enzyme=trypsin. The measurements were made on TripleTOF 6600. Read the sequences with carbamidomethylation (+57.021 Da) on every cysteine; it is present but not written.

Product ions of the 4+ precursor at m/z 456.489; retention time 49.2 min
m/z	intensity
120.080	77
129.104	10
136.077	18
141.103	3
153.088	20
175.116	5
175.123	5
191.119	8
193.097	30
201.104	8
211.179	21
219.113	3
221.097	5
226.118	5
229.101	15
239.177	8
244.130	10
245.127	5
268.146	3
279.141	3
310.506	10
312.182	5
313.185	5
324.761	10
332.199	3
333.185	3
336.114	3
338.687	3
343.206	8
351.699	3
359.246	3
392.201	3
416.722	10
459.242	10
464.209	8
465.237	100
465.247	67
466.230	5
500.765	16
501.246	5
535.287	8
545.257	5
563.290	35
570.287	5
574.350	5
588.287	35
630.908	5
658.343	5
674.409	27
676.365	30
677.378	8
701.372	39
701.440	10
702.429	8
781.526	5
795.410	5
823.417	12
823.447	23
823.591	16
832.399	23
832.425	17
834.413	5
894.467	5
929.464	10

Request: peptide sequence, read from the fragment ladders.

Charge 4+ and m/z 456.489 put the neutral mass of the precursor at 1821.927 Da.

The y ladder begins at 19.018 (water plus a proton) and is read from the C-terminus:
y1 175.116: +156.098 = R
y2 312.182: +137.066 = H
y3 459.242: +147.060 = F
y4 588.287: +129.045 = E
y5 701.372: +113.085 = L/I
y6 832.425: +131.053 = M
y7 929.464: +97.039 = P
What remains between the final y ion and the whole peptide (MH+)? 893.47 = an unread stretch

b ladder, starting at 1.007 for a proton, read from the N-terminus:
b2 221.097: +220.090 = a gap that could be G + Y
b3 336.114: +115.017 = D
b4 464.209: +128.095 = K
b5 563.290: +99.081 = V
b6 676.365: +113.075 = L/I
b7 823.447: +147.082 = F
b8 894.467: +71.020 = A

Partial sequence: [gap 220.090]DKVLFAPMLEFHR. Any L could be I.

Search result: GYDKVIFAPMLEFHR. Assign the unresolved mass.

220.090: GY, 220.085 by calculation
Whole peptide: calculated 1821.924 Da, measured 1821.927.

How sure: firm
Annotated peaks:
ion	m/z
Imm-F	120.080
Imm-Y	136.077
y1	175.116
int. FA-CO	191.119
a2	193.097
int. PM-CO	201.104
int. FA	219.113
b2	221.097
int. PM	229.101
int. DK	244.130
int. ML	245.127
y2	312.182
int. IFA	332.199
b3	336.114
b6++	338.687
y6++	416.722
y3	459.242
b4	464.209
y7++	465.237
y8++	500.765
a5	535.287
b5-H2O	545.257
b5	563.290
y4-H2O	570.287
y4	588.287
b6-H2O	658.343
b6	676.365
b6 iso1	677.378
y5	701.372
b7	823.447
y6	832.425
b8	894.467
y7	929.464